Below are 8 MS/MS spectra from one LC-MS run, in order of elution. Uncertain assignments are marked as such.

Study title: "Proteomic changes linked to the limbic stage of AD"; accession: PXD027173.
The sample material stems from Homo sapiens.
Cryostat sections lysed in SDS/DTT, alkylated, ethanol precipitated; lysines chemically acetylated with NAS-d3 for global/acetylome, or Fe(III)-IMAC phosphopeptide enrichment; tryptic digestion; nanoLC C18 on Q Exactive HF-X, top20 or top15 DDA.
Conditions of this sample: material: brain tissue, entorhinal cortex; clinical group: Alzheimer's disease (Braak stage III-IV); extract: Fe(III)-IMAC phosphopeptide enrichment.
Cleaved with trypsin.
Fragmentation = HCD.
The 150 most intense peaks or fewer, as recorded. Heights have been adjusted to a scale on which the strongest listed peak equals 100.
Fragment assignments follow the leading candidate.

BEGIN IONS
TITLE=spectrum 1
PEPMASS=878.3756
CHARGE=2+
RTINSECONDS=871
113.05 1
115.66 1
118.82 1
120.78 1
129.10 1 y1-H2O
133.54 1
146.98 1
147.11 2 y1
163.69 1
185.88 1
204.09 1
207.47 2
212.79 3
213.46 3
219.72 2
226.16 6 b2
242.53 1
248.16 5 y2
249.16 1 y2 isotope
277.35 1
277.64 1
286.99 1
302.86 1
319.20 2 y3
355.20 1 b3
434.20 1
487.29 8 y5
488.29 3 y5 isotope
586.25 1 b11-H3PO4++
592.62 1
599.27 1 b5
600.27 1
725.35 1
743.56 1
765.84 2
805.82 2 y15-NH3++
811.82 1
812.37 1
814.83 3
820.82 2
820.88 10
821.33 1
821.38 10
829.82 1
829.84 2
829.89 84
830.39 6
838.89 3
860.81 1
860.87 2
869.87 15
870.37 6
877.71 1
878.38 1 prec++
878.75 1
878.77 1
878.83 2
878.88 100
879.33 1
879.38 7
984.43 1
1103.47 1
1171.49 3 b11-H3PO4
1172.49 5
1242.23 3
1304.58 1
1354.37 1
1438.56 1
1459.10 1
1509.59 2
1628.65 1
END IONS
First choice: KPEEDSSSNQS[Phospho]PAATK [about even, 60%] / KPEEDSSS[Phospho]NQSPAATK [less likely, 10%] / KPEEDS[Phospho]SSNQSPAATK [less likely, 10%] / KPEEDSS[Phospho]SNQSPAATK [less likely, 10%]
Localization is not certain.

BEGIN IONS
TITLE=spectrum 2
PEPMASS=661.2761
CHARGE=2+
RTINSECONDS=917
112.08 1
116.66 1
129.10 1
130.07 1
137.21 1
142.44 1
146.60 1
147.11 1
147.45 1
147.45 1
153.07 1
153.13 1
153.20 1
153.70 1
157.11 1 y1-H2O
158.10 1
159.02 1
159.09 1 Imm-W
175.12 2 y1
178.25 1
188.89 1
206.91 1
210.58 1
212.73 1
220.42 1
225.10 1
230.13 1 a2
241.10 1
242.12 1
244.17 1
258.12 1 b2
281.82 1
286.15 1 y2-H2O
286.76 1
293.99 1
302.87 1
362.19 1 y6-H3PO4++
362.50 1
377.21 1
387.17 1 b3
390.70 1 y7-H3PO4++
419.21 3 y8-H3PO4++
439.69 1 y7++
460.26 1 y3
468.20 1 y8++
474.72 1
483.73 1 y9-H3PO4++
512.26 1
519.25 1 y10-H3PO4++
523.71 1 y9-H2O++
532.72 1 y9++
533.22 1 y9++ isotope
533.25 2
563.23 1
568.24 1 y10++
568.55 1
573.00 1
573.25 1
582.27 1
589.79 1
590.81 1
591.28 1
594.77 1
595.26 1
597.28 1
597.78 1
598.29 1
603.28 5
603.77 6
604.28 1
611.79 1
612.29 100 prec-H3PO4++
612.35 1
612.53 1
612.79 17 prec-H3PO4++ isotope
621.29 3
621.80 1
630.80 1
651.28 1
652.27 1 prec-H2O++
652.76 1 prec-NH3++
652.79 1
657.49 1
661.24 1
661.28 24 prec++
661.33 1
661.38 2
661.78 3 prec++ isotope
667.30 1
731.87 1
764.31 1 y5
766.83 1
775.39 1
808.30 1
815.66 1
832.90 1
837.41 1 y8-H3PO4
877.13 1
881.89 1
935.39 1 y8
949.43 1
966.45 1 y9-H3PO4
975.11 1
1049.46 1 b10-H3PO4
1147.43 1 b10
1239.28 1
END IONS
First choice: WAEGGGHS[Phospho]RER [highly likely, 90%]

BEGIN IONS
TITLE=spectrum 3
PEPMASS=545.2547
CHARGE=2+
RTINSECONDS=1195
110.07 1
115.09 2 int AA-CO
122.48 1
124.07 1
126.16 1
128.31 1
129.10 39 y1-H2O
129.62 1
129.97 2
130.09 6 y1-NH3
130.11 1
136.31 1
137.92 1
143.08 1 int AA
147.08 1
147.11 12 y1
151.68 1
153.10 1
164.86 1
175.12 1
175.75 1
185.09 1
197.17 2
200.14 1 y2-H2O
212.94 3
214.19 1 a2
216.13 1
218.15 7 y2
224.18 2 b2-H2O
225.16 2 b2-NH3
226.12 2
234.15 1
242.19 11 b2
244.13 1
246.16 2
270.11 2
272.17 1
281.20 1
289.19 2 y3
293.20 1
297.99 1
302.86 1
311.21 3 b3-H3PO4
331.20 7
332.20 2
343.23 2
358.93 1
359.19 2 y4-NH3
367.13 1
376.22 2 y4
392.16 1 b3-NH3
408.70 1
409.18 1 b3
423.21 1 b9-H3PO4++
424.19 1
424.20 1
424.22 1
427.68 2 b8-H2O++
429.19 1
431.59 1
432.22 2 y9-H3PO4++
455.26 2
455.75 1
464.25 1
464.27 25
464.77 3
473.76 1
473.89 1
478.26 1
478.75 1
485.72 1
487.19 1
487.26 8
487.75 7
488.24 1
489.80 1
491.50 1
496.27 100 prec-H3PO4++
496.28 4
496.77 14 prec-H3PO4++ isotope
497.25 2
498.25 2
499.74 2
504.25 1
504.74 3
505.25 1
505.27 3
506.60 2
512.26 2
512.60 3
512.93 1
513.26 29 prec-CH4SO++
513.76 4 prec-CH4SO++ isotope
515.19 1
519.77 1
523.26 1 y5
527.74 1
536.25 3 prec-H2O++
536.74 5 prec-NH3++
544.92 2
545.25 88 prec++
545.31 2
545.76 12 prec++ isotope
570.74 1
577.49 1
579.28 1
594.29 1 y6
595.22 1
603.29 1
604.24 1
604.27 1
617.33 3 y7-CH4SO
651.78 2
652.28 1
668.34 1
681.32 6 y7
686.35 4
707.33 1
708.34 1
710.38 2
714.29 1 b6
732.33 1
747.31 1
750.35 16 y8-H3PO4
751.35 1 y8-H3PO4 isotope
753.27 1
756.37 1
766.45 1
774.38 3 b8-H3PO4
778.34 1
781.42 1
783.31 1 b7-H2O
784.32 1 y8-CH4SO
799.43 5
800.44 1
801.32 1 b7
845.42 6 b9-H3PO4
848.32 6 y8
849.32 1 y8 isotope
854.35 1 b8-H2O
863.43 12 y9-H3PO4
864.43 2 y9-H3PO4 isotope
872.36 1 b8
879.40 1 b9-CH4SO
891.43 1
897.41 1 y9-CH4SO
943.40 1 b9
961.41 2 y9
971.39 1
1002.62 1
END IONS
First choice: KLS[Phospho]SAM[Oxidation]SAAK [almost certain, 98%]

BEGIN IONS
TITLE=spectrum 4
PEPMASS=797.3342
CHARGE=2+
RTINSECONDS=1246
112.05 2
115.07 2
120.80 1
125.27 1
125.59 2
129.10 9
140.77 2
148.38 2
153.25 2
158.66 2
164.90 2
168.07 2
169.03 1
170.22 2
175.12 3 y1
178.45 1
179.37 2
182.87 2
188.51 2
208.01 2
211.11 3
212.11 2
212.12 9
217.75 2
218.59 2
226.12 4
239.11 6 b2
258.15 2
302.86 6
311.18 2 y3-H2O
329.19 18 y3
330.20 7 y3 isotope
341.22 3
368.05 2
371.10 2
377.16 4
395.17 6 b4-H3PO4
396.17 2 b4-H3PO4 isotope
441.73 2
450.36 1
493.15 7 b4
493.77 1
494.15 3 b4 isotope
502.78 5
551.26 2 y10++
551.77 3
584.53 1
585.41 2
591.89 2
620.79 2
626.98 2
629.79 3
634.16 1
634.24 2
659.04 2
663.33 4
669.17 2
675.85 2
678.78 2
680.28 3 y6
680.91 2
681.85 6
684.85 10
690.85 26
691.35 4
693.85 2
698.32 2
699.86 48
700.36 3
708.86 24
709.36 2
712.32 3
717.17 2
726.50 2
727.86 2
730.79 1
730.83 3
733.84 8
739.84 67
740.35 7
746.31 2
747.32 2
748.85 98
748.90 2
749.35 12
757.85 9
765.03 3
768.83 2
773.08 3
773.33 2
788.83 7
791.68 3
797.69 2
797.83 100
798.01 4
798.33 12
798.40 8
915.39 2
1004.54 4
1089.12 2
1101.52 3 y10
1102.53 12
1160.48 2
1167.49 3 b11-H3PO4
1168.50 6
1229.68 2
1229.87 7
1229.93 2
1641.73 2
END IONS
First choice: THSS[Phospho]PPRAPSS[Phospho]PGR [about even, 45%] / THS[Phospho]SPPRAPSS[Phospho]PGR [less likely, 25%] / T[Phospho]HSSPPRAPSS[Phospho]PGR [less likely, 15%]
Localization is not certain.

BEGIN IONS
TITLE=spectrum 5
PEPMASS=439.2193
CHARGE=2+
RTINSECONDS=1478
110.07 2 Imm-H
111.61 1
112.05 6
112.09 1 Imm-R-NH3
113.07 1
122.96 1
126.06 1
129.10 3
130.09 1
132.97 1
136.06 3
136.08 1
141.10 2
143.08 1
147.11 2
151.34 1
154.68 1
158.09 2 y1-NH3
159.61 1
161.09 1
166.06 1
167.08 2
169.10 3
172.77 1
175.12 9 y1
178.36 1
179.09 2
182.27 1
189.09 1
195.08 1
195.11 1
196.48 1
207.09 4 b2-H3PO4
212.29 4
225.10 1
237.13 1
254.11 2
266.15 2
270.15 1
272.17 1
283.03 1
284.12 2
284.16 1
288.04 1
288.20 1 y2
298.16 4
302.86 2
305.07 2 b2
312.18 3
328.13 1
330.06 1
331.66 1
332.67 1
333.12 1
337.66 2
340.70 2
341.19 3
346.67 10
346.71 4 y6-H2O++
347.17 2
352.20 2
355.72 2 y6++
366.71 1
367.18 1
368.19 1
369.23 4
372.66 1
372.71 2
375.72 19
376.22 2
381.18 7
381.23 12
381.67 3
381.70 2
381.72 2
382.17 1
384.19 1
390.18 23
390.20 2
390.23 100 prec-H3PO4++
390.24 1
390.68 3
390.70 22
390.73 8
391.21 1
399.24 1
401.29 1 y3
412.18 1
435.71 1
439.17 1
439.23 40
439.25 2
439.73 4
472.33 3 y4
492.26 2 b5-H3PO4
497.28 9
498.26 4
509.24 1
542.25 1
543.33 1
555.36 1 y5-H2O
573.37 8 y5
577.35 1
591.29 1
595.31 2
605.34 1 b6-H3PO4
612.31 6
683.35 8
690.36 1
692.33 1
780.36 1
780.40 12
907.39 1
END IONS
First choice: S[Phospho]HTALLR [almost certain, 99%]

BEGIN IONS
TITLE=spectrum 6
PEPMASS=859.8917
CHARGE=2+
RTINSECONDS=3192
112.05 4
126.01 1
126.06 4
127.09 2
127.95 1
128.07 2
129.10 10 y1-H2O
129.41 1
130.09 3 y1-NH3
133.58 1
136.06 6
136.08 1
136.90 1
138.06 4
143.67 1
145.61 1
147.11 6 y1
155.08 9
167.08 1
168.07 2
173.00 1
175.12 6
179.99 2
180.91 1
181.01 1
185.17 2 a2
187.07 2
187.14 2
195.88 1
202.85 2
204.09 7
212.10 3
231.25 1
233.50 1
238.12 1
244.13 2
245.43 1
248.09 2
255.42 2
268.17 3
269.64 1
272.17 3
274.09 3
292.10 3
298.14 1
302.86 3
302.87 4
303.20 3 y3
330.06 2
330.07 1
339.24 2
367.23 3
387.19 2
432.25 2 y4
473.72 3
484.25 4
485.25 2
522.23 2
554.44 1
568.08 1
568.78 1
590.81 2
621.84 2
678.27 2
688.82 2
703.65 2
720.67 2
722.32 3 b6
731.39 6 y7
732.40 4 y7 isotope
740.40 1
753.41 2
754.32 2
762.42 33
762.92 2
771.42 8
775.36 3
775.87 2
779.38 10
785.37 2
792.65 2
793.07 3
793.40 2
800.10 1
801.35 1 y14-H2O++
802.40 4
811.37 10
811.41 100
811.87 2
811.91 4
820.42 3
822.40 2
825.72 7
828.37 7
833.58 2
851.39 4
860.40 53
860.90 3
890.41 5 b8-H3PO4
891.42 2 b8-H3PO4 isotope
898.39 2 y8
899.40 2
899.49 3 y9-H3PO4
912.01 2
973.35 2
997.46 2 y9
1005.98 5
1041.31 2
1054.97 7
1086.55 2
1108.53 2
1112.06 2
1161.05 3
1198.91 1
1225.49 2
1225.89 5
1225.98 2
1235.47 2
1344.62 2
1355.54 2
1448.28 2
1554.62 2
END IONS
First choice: VIRS[Phospho]ADVS[Phospho]PTTEGVK [highly likely, 90%]

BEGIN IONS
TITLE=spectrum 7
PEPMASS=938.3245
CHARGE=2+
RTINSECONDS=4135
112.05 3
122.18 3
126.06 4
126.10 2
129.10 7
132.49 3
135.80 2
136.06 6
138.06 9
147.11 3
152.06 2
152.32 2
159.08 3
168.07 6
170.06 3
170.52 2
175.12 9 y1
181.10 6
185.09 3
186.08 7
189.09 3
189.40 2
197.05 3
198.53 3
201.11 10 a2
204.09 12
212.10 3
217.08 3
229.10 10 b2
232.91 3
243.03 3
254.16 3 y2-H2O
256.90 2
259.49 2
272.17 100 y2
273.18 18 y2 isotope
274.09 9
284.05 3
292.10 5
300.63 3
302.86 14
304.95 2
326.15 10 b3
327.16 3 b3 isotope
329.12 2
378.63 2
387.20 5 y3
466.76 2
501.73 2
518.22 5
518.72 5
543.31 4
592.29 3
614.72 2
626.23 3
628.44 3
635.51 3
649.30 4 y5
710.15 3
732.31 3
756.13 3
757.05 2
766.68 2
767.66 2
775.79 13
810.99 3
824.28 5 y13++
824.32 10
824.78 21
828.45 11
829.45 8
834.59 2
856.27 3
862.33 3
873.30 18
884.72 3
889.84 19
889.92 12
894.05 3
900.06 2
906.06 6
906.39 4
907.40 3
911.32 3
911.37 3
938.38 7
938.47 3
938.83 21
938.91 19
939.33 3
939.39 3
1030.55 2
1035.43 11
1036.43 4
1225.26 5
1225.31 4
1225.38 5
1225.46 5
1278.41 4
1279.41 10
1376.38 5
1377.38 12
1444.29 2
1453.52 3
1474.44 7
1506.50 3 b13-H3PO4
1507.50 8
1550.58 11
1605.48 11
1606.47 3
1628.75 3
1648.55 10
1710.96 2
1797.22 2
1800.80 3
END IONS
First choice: MPPPC[Carbamidomethyl]SDS[Phospho]C[Carbamidomethyl]DFDDPR [about even, 45%] / MPPPC[Carbamidomethyl]S[Phospho]DSC[Carbamidomethyl]DFDDPR [about even, 45%]
Localization is not certain.

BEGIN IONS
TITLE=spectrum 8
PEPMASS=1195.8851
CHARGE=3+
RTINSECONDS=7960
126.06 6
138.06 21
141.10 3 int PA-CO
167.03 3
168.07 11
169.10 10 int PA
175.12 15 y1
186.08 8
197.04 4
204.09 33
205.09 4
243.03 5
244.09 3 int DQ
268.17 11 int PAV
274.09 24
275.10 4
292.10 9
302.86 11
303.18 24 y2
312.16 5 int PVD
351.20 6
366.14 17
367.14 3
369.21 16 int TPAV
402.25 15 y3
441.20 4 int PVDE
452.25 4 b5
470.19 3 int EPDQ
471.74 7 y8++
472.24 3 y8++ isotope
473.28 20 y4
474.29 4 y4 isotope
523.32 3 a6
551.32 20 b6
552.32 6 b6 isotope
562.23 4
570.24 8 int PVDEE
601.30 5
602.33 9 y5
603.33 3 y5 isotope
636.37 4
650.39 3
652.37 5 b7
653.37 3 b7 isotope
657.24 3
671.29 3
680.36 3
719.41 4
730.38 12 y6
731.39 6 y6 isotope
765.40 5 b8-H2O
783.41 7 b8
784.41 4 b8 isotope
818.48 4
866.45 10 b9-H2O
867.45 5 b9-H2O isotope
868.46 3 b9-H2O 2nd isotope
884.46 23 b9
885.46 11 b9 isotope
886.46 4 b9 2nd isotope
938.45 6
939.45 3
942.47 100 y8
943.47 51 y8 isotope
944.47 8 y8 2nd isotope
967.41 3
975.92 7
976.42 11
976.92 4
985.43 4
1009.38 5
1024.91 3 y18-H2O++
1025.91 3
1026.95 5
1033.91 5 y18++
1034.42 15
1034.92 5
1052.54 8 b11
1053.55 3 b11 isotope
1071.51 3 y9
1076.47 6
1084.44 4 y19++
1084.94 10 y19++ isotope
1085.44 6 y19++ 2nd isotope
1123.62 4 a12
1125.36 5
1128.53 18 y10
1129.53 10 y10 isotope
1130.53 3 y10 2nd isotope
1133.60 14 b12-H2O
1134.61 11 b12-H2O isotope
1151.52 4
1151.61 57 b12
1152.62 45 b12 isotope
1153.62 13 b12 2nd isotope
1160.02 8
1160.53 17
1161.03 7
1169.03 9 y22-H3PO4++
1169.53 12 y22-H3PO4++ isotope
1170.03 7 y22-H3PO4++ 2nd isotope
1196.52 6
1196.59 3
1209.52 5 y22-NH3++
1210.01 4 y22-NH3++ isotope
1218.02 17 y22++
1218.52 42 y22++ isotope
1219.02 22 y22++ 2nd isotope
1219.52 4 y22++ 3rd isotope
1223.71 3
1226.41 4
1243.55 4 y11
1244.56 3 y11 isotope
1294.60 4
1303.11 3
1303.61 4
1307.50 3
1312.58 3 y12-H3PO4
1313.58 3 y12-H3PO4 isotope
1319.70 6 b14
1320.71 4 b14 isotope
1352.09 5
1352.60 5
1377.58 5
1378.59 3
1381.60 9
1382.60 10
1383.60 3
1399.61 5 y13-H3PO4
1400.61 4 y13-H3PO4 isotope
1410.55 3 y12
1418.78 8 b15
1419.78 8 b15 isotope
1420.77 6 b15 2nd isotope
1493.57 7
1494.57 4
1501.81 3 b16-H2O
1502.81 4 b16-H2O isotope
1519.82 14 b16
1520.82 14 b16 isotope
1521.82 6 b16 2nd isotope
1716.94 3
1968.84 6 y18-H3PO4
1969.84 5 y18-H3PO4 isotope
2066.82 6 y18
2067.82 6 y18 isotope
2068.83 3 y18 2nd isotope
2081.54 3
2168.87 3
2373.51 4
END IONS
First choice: GPSPLVTMTPAVPAVTPVDEESS[Phospho]DGEPDQEAVQR [highly likely, 95%] / GPSPLVTMTPAVPAVTPVDEES[Phospho]SDGEPDQEAVQR [less likely, 5%]
Localization is not certain.